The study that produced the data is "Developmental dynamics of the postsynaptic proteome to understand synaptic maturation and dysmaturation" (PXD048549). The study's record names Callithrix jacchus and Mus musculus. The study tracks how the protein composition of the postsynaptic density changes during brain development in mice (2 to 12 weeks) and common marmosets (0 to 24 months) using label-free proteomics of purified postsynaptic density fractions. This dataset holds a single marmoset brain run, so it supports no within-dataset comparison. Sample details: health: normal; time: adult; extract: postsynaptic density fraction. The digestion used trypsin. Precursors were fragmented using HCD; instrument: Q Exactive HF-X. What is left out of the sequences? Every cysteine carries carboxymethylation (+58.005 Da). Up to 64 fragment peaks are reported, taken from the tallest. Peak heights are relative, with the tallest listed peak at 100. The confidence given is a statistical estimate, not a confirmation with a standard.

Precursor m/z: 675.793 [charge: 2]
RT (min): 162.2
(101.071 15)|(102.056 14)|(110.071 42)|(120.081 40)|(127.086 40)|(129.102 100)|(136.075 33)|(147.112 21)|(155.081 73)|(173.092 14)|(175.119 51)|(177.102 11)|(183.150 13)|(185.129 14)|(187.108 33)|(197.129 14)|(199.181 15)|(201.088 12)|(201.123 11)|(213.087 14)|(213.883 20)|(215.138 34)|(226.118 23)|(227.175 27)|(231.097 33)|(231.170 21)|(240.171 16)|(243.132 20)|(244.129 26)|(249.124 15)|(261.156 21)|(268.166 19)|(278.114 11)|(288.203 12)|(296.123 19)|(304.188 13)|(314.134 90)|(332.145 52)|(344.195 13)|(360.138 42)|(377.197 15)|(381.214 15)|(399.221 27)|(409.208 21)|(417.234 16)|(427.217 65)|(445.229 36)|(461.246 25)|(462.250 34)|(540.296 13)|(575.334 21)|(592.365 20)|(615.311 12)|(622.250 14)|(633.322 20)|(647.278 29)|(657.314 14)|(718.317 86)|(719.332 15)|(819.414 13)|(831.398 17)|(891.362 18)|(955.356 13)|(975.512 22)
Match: GPIQWM[+15.9949]ACENK (99%)
Modified residues: oxidation on M6 | Formula: C57H87N15O19S2 | Monoisotopic mass: 1349.5744 Da | Explained intensity: 25% | Cleavages seen: 7 of 10 | Observed mass: 1349.571 Da | Order taken from the database: W5-M6, A7-E9
Peak labels: 101.071 is imm(Q), 102.056 is imm(E), 127.086 is a2, 129.102 is y1-H2O, 147.112 is y1, 155.081 is b2, 240.171 is a3, 244.129 is y2-NH3, 261.156 is y2, 268.166 is b3, 622.250 is y5, 647.278 is y10^2+, 891.362 is y7-CH4SO, 955.356 is y7